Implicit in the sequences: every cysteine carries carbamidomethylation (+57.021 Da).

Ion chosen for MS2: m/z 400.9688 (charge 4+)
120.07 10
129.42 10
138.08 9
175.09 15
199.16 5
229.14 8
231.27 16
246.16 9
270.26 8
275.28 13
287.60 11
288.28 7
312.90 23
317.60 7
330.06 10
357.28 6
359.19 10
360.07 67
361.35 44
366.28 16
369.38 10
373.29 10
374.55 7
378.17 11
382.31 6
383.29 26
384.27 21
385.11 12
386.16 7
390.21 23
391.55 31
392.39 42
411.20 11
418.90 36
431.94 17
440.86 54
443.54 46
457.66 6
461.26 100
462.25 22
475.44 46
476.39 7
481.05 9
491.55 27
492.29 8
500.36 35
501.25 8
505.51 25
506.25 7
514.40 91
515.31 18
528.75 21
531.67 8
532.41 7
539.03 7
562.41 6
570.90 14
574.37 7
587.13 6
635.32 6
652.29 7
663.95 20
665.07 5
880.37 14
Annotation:
- 275.28: y2 +KK
- 390.21: y3 +D
- 461.26: y4 +A
- 231.27: y4^2+
- 574.37: y5 +L
- 361.35: y6^2+ +F
- 418.90: y7^2+ +D
- 475.44: y8^2+ +L
- 531.67: y9^2+ +I
- 443.54: y11^3+ +HQ
- 481.05: y12^3+ +I
- 411.20: b3 +CIH
- 270.26: b4^2+ +Q
- 652.29: b5 +I
- 880.37: b7 +LD
- 440.86: b7^2+
- 514.40: b8^2+ +F
- 570.90: b9^2+ +L
- 663.95: b11^2+ +AD
- 373.29: y3-NH3
- 635.32: b5-NH3
- 431.94: b7-H2O^2+
- 246.16: a2
- 383.29: b6^2+ or a3
- 120.07: F immonium
- 462.25: y4 isotope
Possible identities:
* CIHQILDFLADKK (0.99)
Modifications: only the fixed ones
Calculated mass: 1599.8443 Da
Precursor mass error: +1.1 ppm
Bonds covered: 11 of 12
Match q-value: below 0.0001
Observed mass: 1599.846 Da
Order not shown by the fragments: none

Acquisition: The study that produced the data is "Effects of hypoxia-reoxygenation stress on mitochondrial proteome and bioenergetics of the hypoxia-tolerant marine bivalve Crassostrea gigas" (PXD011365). Sample organism: Magallana gigas. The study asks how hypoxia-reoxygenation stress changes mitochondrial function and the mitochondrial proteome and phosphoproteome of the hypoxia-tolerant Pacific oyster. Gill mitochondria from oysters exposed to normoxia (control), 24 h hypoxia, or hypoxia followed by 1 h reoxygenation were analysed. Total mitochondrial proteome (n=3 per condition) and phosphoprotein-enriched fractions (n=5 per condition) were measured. Sample conditions: material: gill mitochondria; extract: phosphoprotein-enriched mitochondrial proteins. Digest: trypsin. Fragment tolerance: 0.5 m/z.